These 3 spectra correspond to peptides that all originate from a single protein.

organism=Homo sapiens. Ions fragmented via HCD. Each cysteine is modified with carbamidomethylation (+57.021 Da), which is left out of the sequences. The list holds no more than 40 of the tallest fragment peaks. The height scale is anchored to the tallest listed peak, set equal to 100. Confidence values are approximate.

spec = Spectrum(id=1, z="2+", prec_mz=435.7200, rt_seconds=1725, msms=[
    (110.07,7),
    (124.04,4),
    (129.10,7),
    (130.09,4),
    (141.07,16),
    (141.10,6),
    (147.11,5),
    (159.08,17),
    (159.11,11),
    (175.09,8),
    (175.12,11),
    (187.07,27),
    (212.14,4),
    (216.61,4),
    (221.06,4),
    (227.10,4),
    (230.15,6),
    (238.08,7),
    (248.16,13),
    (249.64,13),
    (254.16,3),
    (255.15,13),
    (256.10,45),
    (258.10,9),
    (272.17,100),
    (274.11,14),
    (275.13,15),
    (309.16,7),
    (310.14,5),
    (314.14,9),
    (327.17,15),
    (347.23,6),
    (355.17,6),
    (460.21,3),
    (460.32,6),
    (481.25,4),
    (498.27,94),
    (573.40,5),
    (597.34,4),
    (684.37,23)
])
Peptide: GESVPEPR [confident, 99%]
Interpreted peaks:
272.17 y2
498.27 y4
256.10 b3-H2O
187.07 b2
684.37 y6
159.08 a2
274.11 b3
255.15 y2-NH3
249.64 y4^2+
175.12 y1
355.17 b4-H2O
597.34 y5
481.25 y4-NH3
227.10 internal PE
254.16 y2-H2O

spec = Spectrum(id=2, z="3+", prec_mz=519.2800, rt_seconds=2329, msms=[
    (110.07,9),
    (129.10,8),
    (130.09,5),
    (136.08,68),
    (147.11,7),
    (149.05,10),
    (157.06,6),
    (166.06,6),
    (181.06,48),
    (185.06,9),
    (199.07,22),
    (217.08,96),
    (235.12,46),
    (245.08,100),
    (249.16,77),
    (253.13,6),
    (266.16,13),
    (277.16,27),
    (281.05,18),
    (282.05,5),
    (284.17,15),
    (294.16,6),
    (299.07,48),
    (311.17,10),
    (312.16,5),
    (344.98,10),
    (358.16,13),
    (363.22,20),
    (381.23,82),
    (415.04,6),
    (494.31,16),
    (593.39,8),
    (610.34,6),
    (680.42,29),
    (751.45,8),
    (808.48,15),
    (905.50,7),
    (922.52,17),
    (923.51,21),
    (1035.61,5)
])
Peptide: DELYLNGASVLPHK [confident, 99%]
Interpreted peaks:
245.08 b2
217.08 a2
381.23 y3
249.16 internal LY-CO
136.08 Imm-Y
235.12 internal PH
680.42 y6
277.16 internal LY
363.22 y3-H2O
922.52 y9
494.31 y4
284.17 y2
808.48 y8
266.16 y2-H2O
358.16 b3
110.07 Imm-H
129.10 y1-H2O
751.45 y7
593.39 y5
905.50 y9-NH3
147.11 y1
1035.61 y10
130.09 y1-NH3

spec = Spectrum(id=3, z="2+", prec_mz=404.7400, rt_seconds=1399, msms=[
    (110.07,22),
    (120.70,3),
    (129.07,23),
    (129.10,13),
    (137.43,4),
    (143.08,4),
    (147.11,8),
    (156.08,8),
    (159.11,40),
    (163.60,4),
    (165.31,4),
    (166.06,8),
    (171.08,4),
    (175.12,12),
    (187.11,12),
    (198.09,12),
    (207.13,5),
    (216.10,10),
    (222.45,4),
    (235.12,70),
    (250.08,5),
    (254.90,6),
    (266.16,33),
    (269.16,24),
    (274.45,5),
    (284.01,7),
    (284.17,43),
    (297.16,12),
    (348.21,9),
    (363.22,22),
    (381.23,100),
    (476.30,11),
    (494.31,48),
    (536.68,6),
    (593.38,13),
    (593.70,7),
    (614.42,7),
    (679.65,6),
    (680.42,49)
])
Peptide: GASVLPHK [confident, 99%]
Interpreted peaks:
381.23 y3
235.12 internal PH
680.42 y6
494.31 y4
284.17 y2
159.11 internal SV-CO
266.16 y2-H2O
129.07 b2
363.22 y3-H2O
110.07 Imm-H
129.10 y1-H2O
593.38 y5
198.09 b3-H2O
187.11 internal SV
297.16 b4-H2O
476.30 y4-H2O
216.10 b3
348.21 internal LPH
147.11 y1
207.13 internal PH-CO

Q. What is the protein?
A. Mannose-1-phosphate guanylyltransferase catalytic subunit beta (GMPPB, Q9Y5P6).

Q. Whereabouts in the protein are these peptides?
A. DELYLNGASVLPHK (334-347), GASVLPHK (340-347), GESVPEPR (350-357).

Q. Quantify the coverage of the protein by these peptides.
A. 22 of 360 amino acid residues (6%).